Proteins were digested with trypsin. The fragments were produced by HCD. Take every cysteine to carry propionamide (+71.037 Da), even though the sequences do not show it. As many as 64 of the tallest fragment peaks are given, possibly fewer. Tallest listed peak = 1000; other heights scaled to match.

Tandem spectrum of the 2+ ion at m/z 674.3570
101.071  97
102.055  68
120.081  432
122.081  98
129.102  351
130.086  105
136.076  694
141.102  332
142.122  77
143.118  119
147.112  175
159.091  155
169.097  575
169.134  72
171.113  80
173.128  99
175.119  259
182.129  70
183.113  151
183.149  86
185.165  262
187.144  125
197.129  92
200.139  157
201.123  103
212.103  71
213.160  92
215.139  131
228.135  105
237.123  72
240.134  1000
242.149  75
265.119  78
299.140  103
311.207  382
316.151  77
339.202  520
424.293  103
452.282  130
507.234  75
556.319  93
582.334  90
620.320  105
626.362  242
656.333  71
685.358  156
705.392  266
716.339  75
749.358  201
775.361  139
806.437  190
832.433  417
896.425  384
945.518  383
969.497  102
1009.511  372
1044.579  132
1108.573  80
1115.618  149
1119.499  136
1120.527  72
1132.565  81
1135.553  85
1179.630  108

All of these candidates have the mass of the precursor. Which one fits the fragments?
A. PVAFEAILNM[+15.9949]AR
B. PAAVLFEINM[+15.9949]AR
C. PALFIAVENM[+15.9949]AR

PAAVLFEINM[+15.9949]AR (B). Compare the matched b and y ions: 4 for A, 12 for B and 4 for C.

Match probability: 99%
Fragment matches: 175.119 y1; 507.234 y4; 620.320 y5; 749.358 y6; 896.425 y7; 1009.511 y8; 1108.573 y9; 1179.630 y10; 169.097 b2; 240.134 b3; 339.202 b4; 452.282 b5; 556.319 y5-CH4SO; 685.358 y6-CH4SO; 832.433 y7-CH4SO; 945.518 y8-CH4SO; 1044.579 y9-CH4SO; 1115.618 y10-CH4SO; 141.102 a2; 311.207 a4; 424.293 a5; 242.149 int. AAV; 102.055 immonium E; 120.081 immonium F